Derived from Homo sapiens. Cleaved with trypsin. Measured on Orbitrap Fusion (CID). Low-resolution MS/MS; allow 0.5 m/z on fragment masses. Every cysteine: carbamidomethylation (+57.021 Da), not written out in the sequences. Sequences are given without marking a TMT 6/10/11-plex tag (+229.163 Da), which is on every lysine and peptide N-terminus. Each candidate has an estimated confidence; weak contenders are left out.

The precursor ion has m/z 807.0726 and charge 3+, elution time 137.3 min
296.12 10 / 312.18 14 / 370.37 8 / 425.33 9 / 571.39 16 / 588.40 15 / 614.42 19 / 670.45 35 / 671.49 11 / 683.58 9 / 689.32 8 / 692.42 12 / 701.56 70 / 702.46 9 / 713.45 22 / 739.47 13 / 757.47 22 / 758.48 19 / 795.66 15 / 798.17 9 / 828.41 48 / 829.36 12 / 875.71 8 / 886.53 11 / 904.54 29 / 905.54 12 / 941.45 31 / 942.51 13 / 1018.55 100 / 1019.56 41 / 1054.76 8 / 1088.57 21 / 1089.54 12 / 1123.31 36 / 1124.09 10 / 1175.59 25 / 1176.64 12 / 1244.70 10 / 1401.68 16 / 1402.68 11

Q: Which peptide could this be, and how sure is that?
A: NLNVSFNPESFLDCQIHR (99%)

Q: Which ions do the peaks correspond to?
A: 312.18 -> y2, 425.33 -> y3, 713.45 -> y5, 828.41 -> y6, 941.45 -> y7, 1088.57 -> y8, 1175.59 -> y9, 588.40 -> y9^2+, 1401.68 -> y11, 701.56 -> y11^2+, 875.71 -> y14^2+, 571.39 -> b3, 670.45 -> b4, 757.47 -> b5, 904.54 -> b6, 1018.55 -> b7, 1244.70 -> b9, 1054.76 -> b16^2+, 1123.31 -> b17^2+, 739.47 -> b5-18, 370.37 -> b5-18^2+, 886.53 -> b6-18, 671.49 -> b4 iso1, 829.36 -> y6 iso1, 905.54 -> b6 iso1, 942.51 -> y7 iso1, 1019.56 -> b7 iso1, 1089.54 -> y8 iso1, 1176.64 -> y9 iso1, 1402.68 -> y11 iso1